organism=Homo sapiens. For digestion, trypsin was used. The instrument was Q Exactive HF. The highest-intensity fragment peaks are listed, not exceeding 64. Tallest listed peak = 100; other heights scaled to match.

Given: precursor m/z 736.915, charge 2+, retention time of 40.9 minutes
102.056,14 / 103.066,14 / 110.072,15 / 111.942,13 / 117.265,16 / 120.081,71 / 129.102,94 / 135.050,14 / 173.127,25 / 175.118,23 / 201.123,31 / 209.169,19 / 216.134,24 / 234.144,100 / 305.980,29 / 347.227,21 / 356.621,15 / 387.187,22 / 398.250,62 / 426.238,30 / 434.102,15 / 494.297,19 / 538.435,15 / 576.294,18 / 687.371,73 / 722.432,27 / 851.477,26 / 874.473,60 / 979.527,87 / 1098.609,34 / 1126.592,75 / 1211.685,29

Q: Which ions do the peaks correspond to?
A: imm. E 102.056, imm. F 120.081, y1-H2O 129.102, internal-LS-CO 173.127, internal-LS 201.123, y2-H2O 216.134, y2 234.144, y3 347.227, b3 398.250, b7++ 426.238, y4 494.297, b6 722.432, b7 851.477, b8 979.527, a9 1098.609, b9 1126.592

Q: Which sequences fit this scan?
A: RQIPLNEQFLSK
Est. probability: 99%